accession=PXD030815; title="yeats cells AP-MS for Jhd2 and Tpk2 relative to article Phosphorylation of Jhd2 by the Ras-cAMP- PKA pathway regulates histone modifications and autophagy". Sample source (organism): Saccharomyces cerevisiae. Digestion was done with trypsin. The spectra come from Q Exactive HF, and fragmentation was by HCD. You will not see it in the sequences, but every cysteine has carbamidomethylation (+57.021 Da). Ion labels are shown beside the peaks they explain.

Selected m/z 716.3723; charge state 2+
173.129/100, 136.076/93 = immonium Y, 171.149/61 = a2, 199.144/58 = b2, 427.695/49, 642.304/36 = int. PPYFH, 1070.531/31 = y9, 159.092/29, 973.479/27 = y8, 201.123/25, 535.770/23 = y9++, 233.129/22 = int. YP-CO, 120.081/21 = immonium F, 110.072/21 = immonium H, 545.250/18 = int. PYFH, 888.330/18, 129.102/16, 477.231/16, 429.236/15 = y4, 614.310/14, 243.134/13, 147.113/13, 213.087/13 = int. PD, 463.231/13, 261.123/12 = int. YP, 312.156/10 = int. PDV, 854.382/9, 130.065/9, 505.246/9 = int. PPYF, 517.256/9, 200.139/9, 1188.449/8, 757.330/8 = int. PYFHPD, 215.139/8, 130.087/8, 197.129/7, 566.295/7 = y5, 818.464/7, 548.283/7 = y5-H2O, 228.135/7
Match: VVYPPYFHPDVV
Match probability: 80%
Precursor neutral mass: 1430.730 Da